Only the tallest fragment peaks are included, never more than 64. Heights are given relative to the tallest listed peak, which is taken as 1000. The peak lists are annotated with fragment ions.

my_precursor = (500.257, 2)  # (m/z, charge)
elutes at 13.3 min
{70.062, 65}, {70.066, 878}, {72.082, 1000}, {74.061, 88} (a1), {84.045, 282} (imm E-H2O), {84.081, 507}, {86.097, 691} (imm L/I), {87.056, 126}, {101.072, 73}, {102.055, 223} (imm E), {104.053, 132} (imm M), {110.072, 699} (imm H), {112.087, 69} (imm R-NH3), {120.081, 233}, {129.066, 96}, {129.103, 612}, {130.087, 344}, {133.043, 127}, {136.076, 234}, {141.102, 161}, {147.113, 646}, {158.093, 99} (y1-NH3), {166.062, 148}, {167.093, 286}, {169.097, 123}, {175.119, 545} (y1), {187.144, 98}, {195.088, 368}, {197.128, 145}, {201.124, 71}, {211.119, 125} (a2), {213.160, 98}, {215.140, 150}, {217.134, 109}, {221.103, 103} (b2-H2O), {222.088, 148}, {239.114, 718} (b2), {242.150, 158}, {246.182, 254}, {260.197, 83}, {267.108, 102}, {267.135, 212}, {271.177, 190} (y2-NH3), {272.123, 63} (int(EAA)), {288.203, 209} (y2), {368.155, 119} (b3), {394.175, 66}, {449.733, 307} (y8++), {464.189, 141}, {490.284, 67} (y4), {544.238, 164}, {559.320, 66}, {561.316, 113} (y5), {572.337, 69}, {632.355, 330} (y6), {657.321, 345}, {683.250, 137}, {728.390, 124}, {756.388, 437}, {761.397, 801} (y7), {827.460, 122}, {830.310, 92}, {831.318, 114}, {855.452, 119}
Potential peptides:
1. THEAAMALR (prob. 0.99)
Chemical formula: C41H70N14O13S | Monoisotopic mass: 998.4967 Da | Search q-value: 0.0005 | Observed mass: 998.499 Da | Residues the ladder does not order: M6-A7

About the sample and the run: Proteolysis was carried out with trypsin. The fragmentation method was HCD.